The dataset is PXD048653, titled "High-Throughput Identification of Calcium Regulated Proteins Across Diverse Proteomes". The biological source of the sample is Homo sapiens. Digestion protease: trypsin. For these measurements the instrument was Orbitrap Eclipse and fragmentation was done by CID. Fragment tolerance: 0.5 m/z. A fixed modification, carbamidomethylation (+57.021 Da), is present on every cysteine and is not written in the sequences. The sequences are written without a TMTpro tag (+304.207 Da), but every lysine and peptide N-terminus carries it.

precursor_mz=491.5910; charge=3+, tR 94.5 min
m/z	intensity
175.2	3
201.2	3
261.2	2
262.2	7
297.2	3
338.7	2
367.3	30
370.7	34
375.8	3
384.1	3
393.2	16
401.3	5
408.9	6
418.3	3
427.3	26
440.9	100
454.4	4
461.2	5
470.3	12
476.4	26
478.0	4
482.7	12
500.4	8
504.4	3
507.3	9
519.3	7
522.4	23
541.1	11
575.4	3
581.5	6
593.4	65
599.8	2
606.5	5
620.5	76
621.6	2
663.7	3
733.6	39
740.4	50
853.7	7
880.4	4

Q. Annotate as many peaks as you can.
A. 175.2: y(1) +R, 262.2: y(2) +S, 393.2: y(3) +M, 522.4: y(4) +E, 593.4: y(5) +A, 297.2: y(5)^2+, 740.4: y(6) +M(+15.99), 370.7: y(6)^2+, 427.3: y(7)^2+ +L, 519.3: y(9)^2+ +AL, 507.3: b(2) +MA, 620.5: b(3) +L, 733.6: b(4) +L, 367.3: b(4)^2+, 880.4: b(5) +M(+15.99), 440.9: b(5)^2+, 476.4: b(6)^2+ +A, 541.1: b(7)^2+ +E, 606.5: b(8)^2+ +M, 504.4: y(4)-H2O, 575.4: y(5)-H2O, 418.3: y(7)-H2O^2+, 621.6: b(3) 13C

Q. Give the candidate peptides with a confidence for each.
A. {"MALLM(+15.99)AEMSR": "99%"}